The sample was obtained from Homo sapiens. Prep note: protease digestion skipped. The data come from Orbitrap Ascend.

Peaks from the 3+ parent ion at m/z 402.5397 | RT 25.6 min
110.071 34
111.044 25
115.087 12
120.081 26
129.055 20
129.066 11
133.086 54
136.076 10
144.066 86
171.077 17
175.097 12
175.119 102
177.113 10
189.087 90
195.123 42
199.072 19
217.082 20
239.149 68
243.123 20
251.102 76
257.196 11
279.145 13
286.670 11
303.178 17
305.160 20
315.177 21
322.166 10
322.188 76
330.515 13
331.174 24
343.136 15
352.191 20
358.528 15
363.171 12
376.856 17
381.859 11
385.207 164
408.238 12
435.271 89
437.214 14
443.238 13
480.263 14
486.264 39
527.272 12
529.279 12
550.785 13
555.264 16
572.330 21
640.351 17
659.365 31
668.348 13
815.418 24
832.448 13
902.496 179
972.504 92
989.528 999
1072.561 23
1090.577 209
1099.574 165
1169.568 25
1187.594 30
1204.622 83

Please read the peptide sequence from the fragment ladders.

The 3+ precursor ion, m/z 402.5397, has neutral mass 1204.597 Da.

The y-ion series, read from the C-terminus, with a start of 19.018 (water plus a proton):
y1 175.119: +156.101 = R
y2 322.188: +147.069 = F
y3 435.271: +113.083 = L/I
y4 572.330: +137.059 = H
y5 659.365: +87.035 = S
y7 902.496: +243.131 = a gap (could be D + K, or R + S, in either order)
y8 989.528: +87.032 = S
y9 1090.577: +101.049 = T
Gap between the last y ion and the whole peptide (MH+): 115.03 = D

Reading, N- to C-terminus: DTS{243.131}SHLFR (unresolved stretches are given as masses). Each L may be isoleucine.

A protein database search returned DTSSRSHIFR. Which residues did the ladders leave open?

The gap of 243.131 is SR, calculated 243.133.
Its calculated mass is 1204.595 Da, and the precursor gives 1204.597.

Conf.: 99%
Matched peaks: {"y8": 989.528, "y9": 1090.577, "y7": 902.496, "y1": 175.119, "y8-NH3": 972.504, "a2": 189.087, "y3": 435.271, "y2": 322.188, "y8-H2O^2": 486.264, "imm. H": 110.071, "y5": 659.365, "imm. F": 120.081, "SSR internal": 331.174, "y9-H2O": 1072.561, "y4": 572.330, "y2-NH3": 305.160, "b2": 217.082, "b2-H2O": 199.072, "y7-NH3^2": 443.238, "y8^3": 330.515, "y6^2": 408.238, "y4^2": 286.670}